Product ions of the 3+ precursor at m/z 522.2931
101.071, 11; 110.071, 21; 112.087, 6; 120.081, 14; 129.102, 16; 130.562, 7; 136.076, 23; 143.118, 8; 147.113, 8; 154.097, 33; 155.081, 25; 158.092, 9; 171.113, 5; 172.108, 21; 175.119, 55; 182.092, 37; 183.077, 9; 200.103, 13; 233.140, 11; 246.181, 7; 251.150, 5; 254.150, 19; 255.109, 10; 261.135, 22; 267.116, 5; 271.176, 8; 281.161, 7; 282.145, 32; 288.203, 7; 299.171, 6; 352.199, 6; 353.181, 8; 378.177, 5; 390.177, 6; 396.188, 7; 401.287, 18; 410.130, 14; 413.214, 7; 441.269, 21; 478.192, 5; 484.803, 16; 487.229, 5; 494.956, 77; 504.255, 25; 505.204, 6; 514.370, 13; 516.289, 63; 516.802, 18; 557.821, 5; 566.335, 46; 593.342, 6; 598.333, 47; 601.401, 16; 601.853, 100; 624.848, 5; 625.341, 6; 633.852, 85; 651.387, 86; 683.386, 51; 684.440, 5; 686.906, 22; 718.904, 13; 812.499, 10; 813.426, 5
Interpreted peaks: 601.853 (y10-CH4SO++) | 651.387 (y11-CH4SO++) | 633.852 (y10++) | 516.289 (precursor-H2O+++) | 175.119 (y1) | 683.386 (y11++) | 598.333 (y9++) | 566.335 (y9-CH4SO++) | 182.092 (b2-H2O) | 282.145 (b3-NH3) | 136.076 (immonium Y) | 686.906 (y12-CH4SO++) | 172.108 (a2) | 401.287 (y3) | 516.802 (y8++) | 484.803 (y8-CH4SO++) | 601.401 (y5) | 200.103 (b2) | 514.370 (y4) | 718.904 (y12++) | 101.071 (a1) | 812.499 (y7-CH4SO) | 183.077 (b2-NH3) | 158.092 (y1-NH3) | 271.176 (a3) | 143.118 (internal-AV-CO) | 353.181 (b4-NH3) | 281.161 (b3-H2O) | 288.203 (y2) | 299.171 (b3) | 625.341 (y10-NH3++) | 352.199 (b4-H2O) | 112.087 (immonium R-NH3) | 171.113 (internal-AV) | 624.848 (y10-H2O++) | 684.440 (y6-CH4SO)
Sequence: QAVAYRQM(+15.99)SLLLR
Match probability: 99%
Modified residues: oxidation on M8
Formula: C68H117N21O19S
Mass error: +1.2 ppm
Intensity explained: 69%
Bond coverage: 10 of 12
From protein: ATP synthase F(1) complex subunit alpha, mitochondrial (ATP5F1A, P25705)
Order taken from the database: R6-M8

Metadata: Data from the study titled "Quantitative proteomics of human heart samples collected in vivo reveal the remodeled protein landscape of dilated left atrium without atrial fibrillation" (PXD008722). Sample origin: Homo sapiens. The sample: material: right atrium biopsy; clinical group: mitral valve regurgitation; fraction: 6. Protease for the digest: trypsin. Run on Q Exactive, fragmented with HCD.